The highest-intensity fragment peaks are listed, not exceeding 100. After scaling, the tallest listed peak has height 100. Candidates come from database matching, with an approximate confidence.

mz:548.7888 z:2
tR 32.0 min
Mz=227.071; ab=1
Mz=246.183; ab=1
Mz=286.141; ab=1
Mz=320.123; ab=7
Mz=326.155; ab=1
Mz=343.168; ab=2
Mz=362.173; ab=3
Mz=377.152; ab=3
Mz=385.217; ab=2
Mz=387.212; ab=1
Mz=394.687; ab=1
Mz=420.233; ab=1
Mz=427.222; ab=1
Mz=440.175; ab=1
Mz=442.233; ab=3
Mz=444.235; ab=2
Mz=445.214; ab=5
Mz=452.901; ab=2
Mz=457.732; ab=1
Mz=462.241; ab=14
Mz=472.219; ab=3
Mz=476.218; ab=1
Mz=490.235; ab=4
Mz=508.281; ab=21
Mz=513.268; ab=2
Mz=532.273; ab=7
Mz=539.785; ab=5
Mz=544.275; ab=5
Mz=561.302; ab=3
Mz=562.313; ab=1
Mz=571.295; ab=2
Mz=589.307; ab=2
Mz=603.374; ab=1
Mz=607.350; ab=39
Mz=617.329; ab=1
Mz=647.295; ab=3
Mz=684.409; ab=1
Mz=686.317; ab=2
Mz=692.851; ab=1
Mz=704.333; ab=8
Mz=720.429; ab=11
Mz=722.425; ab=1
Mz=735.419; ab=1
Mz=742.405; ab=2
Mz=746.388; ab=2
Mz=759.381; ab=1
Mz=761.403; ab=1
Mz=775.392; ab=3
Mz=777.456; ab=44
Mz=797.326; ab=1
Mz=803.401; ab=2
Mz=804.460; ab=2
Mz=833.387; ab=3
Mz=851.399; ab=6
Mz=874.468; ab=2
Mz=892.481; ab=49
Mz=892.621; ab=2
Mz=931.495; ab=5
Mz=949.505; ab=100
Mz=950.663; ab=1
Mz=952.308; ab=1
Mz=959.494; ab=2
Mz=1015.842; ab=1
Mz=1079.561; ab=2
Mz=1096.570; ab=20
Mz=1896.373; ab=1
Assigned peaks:
- 246.183: y2 +VK
- 508.281: y4 +FD
- 607.350: y5 +V
- 720.429: y6 +L
- 777.456: y7 +G
- 892.481: y8 +D
- 949.505: y9 +G
- 320.123: b3 +FGD
- 377.152: b4 +G
- 490.235: b5 +L
- 589.307: b6 +V
- 851.399: b8 +FD
- 874.468: y8-18
- 931.495: y9-18
- 472.219: b5-18
- 571.295: b6-18
- 833.387: b8-18
- 462.241: a5
- 539.785: parent-18(2+)
- 1096.570: parent
- 286.141: internal DGL
- 362.173: internal VFD
Shortlist: {"FGDGLVFDVK": 0.99}
Modified residues: none | Elemental formula: C52H77N11O15 | Calculated mass: 1095.5601 Da | Bonds covered: 7 of 9 | Residues whose order the peaks leave open: F7-D8, V9-K10

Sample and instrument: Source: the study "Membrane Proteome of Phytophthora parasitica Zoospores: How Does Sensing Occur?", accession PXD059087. Taxonomy: Phytophthora nicotianae. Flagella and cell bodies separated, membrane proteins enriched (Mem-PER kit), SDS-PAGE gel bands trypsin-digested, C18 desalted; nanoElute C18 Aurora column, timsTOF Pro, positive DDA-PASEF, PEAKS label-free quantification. Sample details: material: zoospore flagella membrane fraction; time: zoospore stage; medium: V8 liquid medium, then 2% water agar for 7 days, zoospores released in water; extract: membrane-enriched (Mem-PER), SDS-PAGE gel band in-gel tryptic digest. Proteolysis was carried out with trypsin. Instrument used: timsTOF Pro.